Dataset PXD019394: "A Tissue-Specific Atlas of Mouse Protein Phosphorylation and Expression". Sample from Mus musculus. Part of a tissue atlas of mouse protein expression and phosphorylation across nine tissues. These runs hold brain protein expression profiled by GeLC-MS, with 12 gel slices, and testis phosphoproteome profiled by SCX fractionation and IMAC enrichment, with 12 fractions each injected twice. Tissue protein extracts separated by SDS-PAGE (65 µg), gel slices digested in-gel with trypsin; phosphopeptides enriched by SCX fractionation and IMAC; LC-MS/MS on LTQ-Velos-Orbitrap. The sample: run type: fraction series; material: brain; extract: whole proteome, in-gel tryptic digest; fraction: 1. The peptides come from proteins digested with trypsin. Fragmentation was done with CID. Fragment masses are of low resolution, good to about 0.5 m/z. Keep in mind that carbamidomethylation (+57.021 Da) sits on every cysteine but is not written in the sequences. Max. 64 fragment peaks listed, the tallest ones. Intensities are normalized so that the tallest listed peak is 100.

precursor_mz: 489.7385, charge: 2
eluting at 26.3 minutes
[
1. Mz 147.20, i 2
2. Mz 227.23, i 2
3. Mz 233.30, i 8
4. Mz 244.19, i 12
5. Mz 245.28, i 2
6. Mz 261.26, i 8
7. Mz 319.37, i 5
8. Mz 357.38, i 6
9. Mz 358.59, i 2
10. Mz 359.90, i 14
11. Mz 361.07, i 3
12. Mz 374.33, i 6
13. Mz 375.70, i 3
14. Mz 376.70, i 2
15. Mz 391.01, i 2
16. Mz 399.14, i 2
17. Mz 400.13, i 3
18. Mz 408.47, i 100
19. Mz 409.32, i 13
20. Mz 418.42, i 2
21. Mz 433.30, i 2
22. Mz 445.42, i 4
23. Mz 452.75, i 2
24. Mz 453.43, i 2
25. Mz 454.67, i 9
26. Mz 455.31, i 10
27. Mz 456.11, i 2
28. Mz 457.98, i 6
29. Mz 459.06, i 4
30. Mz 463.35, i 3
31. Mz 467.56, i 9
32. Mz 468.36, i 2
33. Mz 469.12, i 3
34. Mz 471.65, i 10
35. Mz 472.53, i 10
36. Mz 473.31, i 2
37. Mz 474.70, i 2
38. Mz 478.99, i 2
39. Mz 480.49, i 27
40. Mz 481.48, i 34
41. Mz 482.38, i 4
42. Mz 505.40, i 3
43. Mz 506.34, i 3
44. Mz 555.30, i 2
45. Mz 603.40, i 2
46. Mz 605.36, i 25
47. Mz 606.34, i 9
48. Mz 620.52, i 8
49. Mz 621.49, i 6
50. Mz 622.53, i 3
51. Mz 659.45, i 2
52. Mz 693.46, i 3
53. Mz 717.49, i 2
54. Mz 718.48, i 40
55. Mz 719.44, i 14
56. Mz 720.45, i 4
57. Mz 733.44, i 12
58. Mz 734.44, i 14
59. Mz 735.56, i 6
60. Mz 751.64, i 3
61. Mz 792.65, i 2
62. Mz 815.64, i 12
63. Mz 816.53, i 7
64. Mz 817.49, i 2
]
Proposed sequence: YPICNSPK
Confidence in the match: 0.80
Lower-ranked matches: [Acetyl]-MADFLPSR - 0.10
Another sequence also explains some of the peaks.
Neutral mass: 977.462 Da
Labelled peaks (top candidate): 147.20 -> y(1)+, 227.23 -> y(2)-NH3+, 233.30 -> a(2)+, 244.19 -> y(2)+, 261.26 -> b(2)+, 359.90 -> y(6)++, 374.33 -> b(3)+, 408.47 -> y(7)++, 445.42 -> y(4)+, 506.34 -> a(4)+, 605.36 -> y(5)+, 606.34 -> y(5)+ isotope, 717.49 -> b(6)-H2O+, 718.48 -> y(6)+, 719.44 -> y(6)+ isotope, 815.64 -> y(7)+, 816.53 -> y(7)+ isotope